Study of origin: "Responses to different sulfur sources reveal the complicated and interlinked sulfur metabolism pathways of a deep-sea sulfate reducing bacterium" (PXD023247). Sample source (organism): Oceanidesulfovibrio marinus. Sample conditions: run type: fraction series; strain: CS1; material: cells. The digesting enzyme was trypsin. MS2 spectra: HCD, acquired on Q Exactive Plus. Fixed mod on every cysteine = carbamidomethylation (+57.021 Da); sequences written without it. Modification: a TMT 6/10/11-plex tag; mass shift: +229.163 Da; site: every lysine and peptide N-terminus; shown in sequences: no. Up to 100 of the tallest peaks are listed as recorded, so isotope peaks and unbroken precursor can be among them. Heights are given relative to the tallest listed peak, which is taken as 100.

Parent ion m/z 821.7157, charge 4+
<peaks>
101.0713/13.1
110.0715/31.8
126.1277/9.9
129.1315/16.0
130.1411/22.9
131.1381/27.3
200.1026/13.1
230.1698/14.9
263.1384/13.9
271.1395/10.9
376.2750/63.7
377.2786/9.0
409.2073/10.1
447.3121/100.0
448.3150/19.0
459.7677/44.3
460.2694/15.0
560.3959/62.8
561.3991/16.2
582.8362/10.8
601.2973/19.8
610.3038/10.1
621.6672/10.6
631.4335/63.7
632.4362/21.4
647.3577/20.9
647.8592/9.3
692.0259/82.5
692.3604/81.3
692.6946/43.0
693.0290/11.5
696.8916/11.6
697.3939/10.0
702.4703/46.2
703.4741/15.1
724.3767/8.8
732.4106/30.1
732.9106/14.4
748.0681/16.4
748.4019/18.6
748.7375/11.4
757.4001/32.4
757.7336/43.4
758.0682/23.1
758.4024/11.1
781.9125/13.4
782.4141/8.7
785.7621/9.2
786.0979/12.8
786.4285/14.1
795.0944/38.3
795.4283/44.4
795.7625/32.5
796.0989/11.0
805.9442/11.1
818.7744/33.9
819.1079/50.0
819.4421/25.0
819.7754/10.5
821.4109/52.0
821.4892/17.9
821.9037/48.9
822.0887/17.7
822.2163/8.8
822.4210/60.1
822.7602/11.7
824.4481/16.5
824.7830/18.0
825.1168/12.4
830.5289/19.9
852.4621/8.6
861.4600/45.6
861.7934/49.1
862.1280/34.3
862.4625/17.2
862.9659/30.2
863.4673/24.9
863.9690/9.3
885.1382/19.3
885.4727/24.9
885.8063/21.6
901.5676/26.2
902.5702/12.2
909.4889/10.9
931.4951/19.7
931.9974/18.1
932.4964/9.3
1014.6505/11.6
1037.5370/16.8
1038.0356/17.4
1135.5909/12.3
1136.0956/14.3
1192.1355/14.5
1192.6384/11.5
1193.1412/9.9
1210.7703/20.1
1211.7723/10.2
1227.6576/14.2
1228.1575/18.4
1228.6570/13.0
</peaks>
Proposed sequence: DKTDFVEVAFNHPDPVIAQAALAK (confident)
Modified residues: only the fixed ones
Calculated monoisotopic mass: 3282.8221 Da
Error: +3.5 ppm
Matched intensity: 81%
Bond coverage: 18 of 23
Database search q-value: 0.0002
Order taken from the database: D1-D4, F5-V6, P13-D14
Peak annotations:
  376.2750 y1+
  447.3121 y2+
  560.3959 y3+
  631.4335 y4+
  702.4703 y5+
  830.5289 y6+
  901.5676 y7+
  1014.6505 y8+
  1210.7703 y10+
  459.7677 b4++
  582.8362 b6++
  647.3577 b7++
  696.8916 b8++
  732.4106 b9++
  805.9442 b10++
  862.9659 b11++
  931.4951 b12++
  1037.5370 b14++
  692.0259 b14+++
  724.3767 b15+++
  1135.5909 b16++
  757.4001 b16+++
  1192.1355 b17++
  795.0944 b17+++
  1227.6576 b18++
  818.7744 b18+++
  861.4600 b19+++
  885.1382 b20+++
  200.1026 internal AQ
  271.1395 internal AQA
  409.2073 internal PDPV
  101.0713 immonium Q
  110.0715 immonium H
  230.1698 cleaved tag
  126.1277 reporter
  129.1315 reporter
  130.1411 reporter
  131.1381 reporter
  377.2786 y1+ isotope
  448.3150 y2+ isotope
  460.2694 b4++ isotope
  561.3991 y3+ isotope
  632.4362 y4+ isotope
  647.8592 b7++ isotope
  692.3604 b14+++ isotope
  692.6946 b14+++ 2nd isotope
  693.0290 b14+++ 3rd isotope
  697.3939 b8++ isotope
  703.4741 y5+ isotope
  732.9106 b9++ isotope
  757.7336 b16+++ isotope
  758.0682 b16+++ 2nd isotope
  758.4024 b16+++ 3rd isotope
  795.4283 b17+++ isotope
  795.7625 b17+++ 2nd isotope
  796.0989 b17+++ 3rd isotope
  819.1079 b18+++ isotope
  819.4421 b18+++ 2nd isotope
  819.7754 b18+++ 3rd isotope
  861.7934 b19+++ isotope
  862.1280 b19+++ 2nd isotope
  862.4625 b19+++ 3rd isotope
  863.4673 b11++ isotope
  863.9690 b11++ 2nd isotope
  885.4727 b20+++ isotope
  885.8063 b20+++ 2nd isotope
  902.5702 y7+ isotope
  931.9974 b12++ isotope
  932.4964 b12++ 2nd isotope
  1038.0356 b14++ isotope
  1136.0956 b16++ isotope
  1192.6384 b17++ isotope
  1193.1412 b17++ 2nd isotope
  1211.7723 y10+ isotope
  1228.1575 b18++ isotope
  1228.6570 b18++ 2nd isotope